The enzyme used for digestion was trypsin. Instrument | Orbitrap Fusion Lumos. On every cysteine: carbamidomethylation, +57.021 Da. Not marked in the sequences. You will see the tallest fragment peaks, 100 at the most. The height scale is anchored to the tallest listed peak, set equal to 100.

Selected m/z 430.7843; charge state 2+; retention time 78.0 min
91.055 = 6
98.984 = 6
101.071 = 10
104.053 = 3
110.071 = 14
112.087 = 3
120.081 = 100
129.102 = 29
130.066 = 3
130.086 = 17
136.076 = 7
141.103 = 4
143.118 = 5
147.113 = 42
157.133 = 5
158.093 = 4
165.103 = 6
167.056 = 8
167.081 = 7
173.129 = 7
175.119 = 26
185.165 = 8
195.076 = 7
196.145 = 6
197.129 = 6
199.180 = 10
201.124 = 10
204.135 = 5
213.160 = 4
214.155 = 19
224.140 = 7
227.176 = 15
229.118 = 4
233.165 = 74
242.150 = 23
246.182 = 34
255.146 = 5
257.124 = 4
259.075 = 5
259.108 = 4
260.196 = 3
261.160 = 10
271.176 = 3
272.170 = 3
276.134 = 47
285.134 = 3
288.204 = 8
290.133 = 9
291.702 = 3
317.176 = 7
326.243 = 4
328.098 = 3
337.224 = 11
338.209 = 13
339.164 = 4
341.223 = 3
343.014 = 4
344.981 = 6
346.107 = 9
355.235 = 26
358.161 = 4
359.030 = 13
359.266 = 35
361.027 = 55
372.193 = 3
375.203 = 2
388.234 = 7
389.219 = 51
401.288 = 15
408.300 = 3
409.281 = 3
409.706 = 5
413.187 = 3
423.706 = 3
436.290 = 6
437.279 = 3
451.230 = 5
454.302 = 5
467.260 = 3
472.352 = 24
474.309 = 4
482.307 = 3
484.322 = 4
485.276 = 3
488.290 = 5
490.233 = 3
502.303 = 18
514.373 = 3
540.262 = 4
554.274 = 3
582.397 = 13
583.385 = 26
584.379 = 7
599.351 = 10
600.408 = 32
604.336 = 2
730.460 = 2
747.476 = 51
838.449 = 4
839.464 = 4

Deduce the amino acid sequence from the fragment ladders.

Charge 2+ and m/z 430.7843 put the neutral mass of the precursor at 859.554 Da.

We read the y series from the C-terminus, starting from water plus a proton (19.018):
y1 147.113: +128.095 = K
y2 246.182: +99.069 = V
y3 359.266: +113.084 = L/I
y4 472.352: +113.086 = L/I
y5 600.408: +128.056 = Q
y6 747.476: +147.068 = F
The whole peptide (MH+) lies 113.09 above the last y ion, matching L/I

Take a proton (1.007) as the start and read the b series from the N-terminus:
b2 261.160: +260.153 = perhaps F + L/I (order unknown)
b3 389.219: +128.059 = Q
b4 502.303: +113.084 = L/I
MH+ minus water minus the last b ion: 340.25 = an unassigned stretch

The matching sequence is LFQILVK, which has a calculated mass of 859.553 Da. The ladders do not distinguish L from I.

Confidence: 99%
Assigned peaks: immonium Q at 101.07, immonium F at 120.08, y1-18 at 129.10, y1-17 at 130.09, y1 at 147.11, internal LV-28 at 185.17, internal IL-28 at 199.18, internal LV at 213.16, internal QI-28 at 214.16, internal IL at 227.18, a2 at 233.17, internal QI at 242.15, y2 at 246.18, b2 at 261.16, internal FQ at 276.13, internal ILV at 326.24, internal QIL at 355.24, y3 at 359.27, b3-17 at 372.19, b3 at 389.22, internal QILV at 454.30, y4 at 472.35, a4 at 474.31, b4-17 at 485.28, b4 at 502.30, y5-17 at 583.39, y5 at 600.41, y6 at 747.48